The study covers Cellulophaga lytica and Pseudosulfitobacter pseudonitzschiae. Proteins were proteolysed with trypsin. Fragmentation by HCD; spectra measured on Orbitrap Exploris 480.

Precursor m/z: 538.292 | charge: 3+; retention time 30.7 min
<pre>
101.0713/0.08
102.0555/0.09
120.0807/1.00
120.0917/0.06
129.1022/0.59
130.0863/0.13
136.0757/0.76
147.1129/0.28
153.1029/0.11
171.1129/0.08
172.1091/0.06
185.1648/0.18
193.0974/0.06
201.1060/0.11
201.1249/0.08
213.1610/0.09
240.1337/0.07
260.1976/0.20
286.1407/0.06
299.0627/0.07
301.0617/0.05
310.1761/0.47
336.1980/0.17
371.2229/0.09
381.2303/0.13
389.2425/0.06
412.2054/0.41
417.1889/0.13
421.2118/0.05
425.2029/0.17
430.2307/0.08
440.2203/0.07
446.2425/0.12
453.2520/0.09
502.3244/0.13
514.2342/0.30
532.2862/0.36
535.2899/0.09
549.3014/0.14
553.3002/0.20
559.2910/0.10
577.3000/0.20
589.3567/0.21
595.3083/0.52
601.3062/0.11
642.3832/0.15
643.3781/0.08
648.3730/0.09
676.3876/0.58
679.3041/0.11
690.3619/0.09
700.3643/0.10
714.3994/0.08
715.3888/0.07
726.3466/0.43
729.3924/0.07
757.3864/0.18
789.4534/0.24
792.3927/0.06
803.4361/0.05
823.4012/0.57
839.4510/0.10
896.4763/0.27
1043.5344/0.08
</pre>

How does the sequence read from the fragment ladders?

Precursor m/z 538.292 at 3+ works out to 1611.854 Da neutral mass.

y ladder, starting at 19.018 for water plus a proton, read from the C-terminus:
y1 147.1129: +128.0951 = K
y2 260.1976: +113.0847 = L/I
y3 389.2425: +129.0449 = E
y4 502.3244: +113.0819 = L/I
y5 589.3567: +87.0323 = S
y6 676.3876: +87.0309 = S
y7 839.4510: +163.0634 = Y
y8 896.4763: +57.0253 = G
y9 1043.5344: +147.0581 = F
Whole peptide (MH+) minus the last y ion: 569.33 = a stretch that the mass alone does not identify

The steps fix [569.33 Da]FGYSSLELK, where a mass stands for residues that they leave open. L = Leu or Ile.

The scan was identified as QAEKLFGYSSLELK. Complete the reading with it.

569.33 Da is QAEKL, whose residues add up to 569.317.
Peptide mass: 1611.851 Da (calculated).

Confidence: 99%
Ion assignments: {"120.08": "F immonium", "136.08": "Y immonium", "129.10": "y1-18", "676.39": "y6", "532.29": "precursor-18^3", "147.11": "y1", "896.48": "y8", "589.36": "y5", "260.20": "y2", "553.30": "b5-17", "757.39": "b7-17", "502.32": "y4", "130.09": "y1-17", "839.45": "y7", "700.36": "b6-17", "102.06": "E immonium", "1043.53": "y9", "101.07": "a1", "201.12": "int. SL", "440.22": "b4-17", "389.24": "y3", "172.11": "a2"}